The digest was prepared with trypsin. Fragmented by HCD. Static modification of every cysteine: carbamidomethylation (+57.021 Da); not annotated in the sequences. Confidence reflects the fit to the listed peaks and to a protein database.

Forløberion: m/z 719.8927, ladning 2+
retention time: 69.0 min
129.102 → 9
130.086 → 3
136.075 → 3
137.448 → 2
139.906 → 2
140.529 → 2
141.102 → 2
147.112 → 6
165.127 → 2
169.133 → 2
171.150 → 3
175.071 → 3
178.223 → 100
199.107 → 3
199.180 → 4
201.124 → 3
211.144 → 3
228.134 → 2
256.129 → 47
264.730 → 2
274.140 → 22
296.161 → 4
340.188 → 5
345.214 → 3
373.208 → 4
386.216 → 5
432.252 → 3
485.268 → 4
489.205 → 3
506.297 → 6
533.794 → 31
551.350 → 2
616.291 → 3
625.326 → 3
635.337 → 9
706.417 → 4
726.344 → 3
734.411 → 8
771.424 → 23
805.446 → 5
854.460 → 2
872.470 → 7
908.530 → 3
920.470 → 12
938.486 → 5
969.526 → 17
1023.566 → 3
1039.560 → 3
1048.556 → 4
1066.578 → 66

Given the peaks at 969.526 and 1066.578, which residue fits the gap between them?
It works out to 97.052, which fits proline (P) (residue mass 97.053).

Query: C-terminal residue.
The residue is lysine (K).

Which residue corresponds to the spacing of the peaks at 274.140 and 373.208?
The spacing comes out at 99.068. That corresponds to valine (V), residue mass 99.068.

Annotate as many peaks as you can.
147.11 -> y1+ | 771.42 -> y7+ | 386.22 -> y7++ | 872.47 -> y8+ | 969.53 -> y9+ | 485.27 -> y9++ | 1066.58 -> y10+ | 533.79 -> y10++ | 175.07 -> b2+ | 274.14 -> b3+ | 373.21 -> b4+ | 129.10 -> y1-H2O+ | 130.09 -> y1-NH3+ | 854.46 -> y8-H2O+ | 256.13 -> b3-H2O+ | 345.21 -> a4+ | 199.11 -> internal PT | 211.14 -> internal PI | 296.16 -> internal PPT | 340.19 -> internal PIE | 506.30 -> internal PPTPI | 635.34 -> internal PPTPIE

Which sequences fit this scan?
SSVVPPTPIEVADK
How sure: near certain, 99%

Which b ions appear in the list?
b2, b3 and b4.

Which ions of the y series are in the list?
y1, y7, y8, y9 and y10.